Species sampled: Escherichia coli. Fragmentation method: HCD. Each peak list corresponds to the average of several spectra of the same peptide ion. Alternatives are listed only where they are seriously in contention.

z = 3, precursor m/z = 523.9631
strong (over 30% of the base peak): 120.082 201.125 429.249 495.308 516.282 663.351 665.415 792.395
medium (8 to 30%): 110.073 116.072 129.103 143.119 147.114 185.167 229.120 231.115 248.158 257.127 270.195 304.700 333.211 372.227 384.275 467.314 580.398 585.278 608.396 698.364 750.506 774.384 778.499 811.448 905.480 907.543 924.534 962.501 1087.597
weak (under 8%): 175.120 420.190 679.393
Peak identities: 147.114 y1, 372.227 y4, 429.249 y5, 516.282 y6, 663.351 y7, 792.395 y8, 905.480 y9, 962.501 y10, 270.195 b2, 495.308 b4, 248.158 b4^2, 608.396 b5, 304.700 b5^2, 665.415 b6, 333.211 b6^2, 778.499 b7, 907.543 b8, 129.103 y1-18, 201.125 y2-17, 774.384 y8-18, 175.120 b3-18^2, 467.314 a4, 580.398 a5, 750.506 a7, 120.082 imm(F)
Rank 1: RLPQLGIEFSGPGAK
Assignment confidence: very strong, 99%
Could also be: none
Modifications: none
Explained intensity: 77%
Backbone bonds with an ion: 10 of 14
Order not shown by the fragments: R1-L2, P3-Q4, P12-A14